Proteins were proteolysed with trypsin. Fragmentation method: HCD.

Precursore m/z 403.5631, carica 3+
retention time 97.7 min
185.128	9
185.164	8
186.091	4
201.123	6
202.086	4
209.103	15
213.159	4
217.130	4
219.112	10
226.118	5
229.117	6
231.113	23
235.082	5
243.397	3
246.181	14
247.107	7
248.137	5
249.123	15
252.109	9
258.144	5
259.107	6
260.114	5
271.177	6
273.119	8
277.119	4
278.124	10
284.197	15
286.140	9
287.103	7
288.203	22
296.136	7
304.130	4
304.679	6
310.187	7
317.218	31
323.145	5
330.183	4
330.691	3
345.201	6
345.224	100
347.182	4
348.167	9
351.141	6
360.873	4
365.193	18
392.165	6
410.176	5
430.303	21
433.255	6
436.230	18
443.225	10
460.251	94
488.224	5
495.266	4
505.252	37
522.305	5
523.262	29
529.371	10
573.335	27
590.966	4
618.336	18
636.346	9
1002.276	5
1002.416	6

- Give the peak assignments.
  - 288.203: y2 +LR
- 345.224: y3 +G
- 460.251: y4 +D
- 573.335: y5 +I
- 365.193: b3 +LNH
- 436.230: b4 +A
- 523.262: b5 +S
- 636.346: b6 +I
- 271.177: y2-NH3
- 443.225: y4-NH3
- 347.182: b3-H2O
- 348.167: b3-NH3
- 505.252: b5-H2O
- 618.336: b6-H2O
- 495.266: a5
- 201.123: int(SI)
- 209.103: int(HA)
- 229.117: int(ID)
- 252.109: int(NH)
- 278.124: int(HAS-H2O)
- 286.140: int(IDG)
- 296.136: int(HAS)
- 323.145: int(NHA)
- 410.176: int(NHAS)

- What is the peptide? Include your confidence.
  LNHASIIDGLR
Match probability: 0.99

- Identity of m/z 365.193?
  For m/z 365.193, the assignment is b3: the first 3 residues (LNH), charge 1+.

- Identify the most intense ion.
  The signal at m/z 345.224 corresponds to y3, namely the last 3 residues (GLR), charge 1+.

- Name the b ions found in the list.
  b3, b4, b5 and b6.